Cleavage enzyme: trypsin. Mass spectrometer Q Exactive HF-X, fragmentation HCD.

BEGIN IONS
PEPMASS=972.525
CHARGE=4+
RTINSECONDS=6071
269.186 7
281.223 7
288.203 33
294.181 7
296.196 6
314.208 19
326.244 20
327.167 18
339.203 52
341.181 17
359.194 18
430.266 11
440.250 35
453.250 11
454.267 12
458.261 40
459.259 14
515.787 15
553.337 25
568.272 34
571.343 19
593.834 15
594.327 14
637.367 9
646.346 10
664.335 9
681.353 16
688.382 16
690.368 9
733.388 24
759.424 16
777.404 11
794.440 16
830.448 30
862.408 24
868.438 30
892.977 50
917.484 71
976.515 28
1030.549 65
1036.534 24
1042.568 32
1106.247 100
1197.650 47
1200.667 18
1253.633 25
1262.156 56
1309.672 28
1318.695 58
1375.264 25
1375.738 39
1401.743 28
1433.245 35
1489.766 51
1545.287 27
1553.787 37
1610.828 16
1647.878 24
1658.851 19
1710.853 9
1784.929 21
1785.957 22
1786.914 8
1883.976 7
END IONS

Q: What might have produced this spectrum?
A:
#1 VLISGTPIQNDLLEYFSLVHFVNSGILGTAHEFKK	99%

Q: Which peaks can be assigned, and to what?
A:
internal LIS-H2O 296.196
internal LIS 314.208
b3 326.244
internal PIQ 339.203
internal ISGT 359.194
internal TPIQ 440.250
y9++ 515.787
b6-H2O 553.337
internal PIQND 568.272
b6 571.343
internal PIQNDL 681.353
y5 688.382
y6 759.424
y16++ 892.977
y8 917.484
y9 1030.549
y19++ 1042.568
y29+++ 1106.247
y21++ 1197.650
y11 1200.667
y22-NH3++ 1253.633
y22++ 1262.156
y23-H2O++ 1309.672
y23++ 1318.695
y13 1401.743
y26++ 1489.766
y27-NH3++ 1545.287
y27++ 1553.787
y15 1647.878
y29++ 1658.851
y16 1784.929
b16-H2O 1785.957
b16-NH3 1786.914
y17 1883.976